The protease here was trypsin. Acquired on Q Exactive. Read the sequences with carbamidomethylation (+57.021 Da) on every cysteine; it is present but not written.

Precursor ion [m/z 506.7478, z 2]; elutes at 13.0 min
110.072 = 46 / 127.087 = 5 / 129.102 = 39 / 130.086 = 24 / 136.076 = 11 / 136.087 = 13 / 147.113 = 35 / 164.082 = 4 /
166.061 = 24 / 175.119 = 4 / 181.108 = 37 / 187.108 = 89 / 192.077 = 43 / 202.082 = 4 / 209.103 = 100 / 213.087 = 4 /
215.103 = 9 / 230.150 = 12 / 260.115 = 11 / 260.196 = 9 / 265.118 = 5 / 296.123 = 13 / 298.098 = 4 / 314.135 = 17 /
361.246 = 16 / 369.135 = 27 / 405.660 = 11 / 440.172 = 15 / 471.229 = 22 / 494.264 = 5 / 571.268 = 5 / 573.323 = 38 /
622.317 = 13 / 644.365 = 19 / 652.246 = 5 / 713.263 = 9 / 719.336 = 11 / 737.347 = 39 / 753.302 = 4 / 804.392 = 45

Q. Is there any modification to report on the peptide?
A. Nope.

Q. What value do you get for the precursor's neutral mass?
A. (m/z − 1.00728) × 2 = 1011.481 Da.

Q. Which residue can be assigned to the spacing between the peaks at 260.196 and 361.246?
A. Gap 101.050: threonine (T), residue mass 101.048.

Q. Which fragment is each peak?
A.
mz,ion
147.113,y1 +K
260.196,y2 +L
361.246,y3 +T
573.323,y5 +PD
644.365,y6 +A
804.392,y7 +C
471.229,y8^2 +H
209.103,b2 +AH
369.135,b3 +C
440.172,b4 +A
652.246,b6 +PD
753.302,b7 +T
129.102,y1-H2O
130.086,y1-NH3
260.115,b5-H2O^2
181.108,a2
213.087,PD internal
296.123,PDT-H2O internal
298.098,HC internal
314.135,PDT internal
110.072,immonium H

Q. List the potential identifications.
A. AHCAPDTLK
P(correct): 99%

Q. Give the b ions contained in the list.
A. b2, b3, b4, b6 and b7.